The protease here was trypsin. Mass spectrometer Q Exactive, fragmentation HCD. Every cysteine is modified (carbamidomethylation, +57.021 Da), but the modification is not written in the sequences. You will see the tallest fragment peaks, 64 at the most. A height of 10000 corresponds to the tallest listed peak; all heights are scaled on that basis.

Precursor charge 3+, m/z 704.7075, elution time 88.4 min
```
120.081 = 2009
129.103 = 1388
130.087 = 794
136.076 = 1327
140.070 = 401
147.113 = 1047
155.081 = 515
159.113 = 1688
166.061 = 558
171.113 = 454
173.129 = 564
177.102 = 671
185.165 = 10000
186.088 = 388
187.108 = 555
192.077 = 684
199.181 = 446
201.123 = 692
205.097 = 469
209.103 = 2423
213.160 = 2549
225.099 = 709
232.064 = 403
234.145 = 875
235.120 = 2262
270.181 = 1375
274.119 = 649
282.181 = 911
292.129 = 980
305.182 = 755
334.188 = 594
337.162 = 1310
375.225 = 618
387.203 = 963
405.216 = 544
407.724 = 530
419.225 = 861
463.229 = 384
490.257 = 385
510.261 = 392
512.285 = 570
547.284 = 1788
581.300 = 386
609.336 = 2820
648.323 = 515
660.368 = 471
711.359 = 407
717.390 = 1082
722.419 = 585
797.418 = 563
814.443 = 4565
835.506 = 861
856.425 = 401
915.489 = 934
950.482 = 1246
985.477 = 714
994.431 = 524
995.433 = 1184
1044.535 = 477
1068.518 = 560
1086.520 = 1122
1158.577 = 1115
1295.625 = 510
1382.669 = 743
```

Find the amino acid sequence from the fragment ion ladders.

In neutral form, the 3+ precursor at m/z 704.7075 has a mass of 2111.101 Da.

y series from the C-terminal end, starting value H2O + H+ (19.018):
y1 147.113: +128.095 = K
y2 234.145: +87.032 = S
y3 305.182: +71.037 = A
y4 419.225: +114.043 = N
y5 490.257: +71.032 = A
y6 547.284: +57.027 = G
y7 660.368: +113.084 = L/I
y8 717.390: +57.022 = G
y9 814.443: +97.053 = P
y10 915.489: +101.046 = T
y11 1044.535: +129.046 = E
y12 1158.577: +114.042 = N
y13 1295.625: +137.048 = H
y14 1382.669: +87.044 = S
Going from the last y ion to the whole peptide (MH+): 729.44 = an unread stretch

b series read N-terminus first; origin at a proton (1.007):
b2 213.160: +212.153 = a gap (could be L/I + V, in either order)
b3 270.181: +57.021 = G

Between the cleavages of b 270.181 and y 1382.669, by the precursor mass: 460.27 = an unread stretch

That gives {212.153}G{460.27}SHNETPGLGANASK; these steps do not settle the rest. Leu and Ile weigh the same, so both are written L.

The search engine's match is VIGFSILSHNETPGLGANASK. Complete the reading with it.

- VI: calculated 212.152, observed 212.153
- FSIL: calculated 460.269, observed 460.27
The whole peptide comes to 2111.101 Da, against 2111.101 measured.

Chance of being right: 99%
Fragment assignments: 147.11 = y1 | 234.15 = y2 | 305.18 = y3 | 419.23 = y4 | 490.26 = y5 | 547.28 = y6 | 660.37 = y7 | 717.39 = y8 | 814.44 = y9 | 407.72 = y9++ | 915.49 = y10 | 1044.54 = y11 | 1158.58 = y12 | 1295.63 = y13 | 648.32 = y13++ | 1382.67 = y14 | 950.48 = y19++ | 213.16 = b2 | 270.18 = b3 | 129.10 = y1-H2O | 130.09 = y1-NH3 | 797.42 = y9-NH3 | 185.17 = a2 | 155.08 = internal PG | 171.11 = internal IG | 173.13 = internal SI-CO | 177.10 = internal GF-CO | 186.09 = internal AN | 201.12 = internal SI | 205.10 = internal GF | 225.10 = internal SH | 274.12 = internal GFS-H2O | 292.13 = internal GFS | 405.22 = internal IGFS | 120.08 = imm. F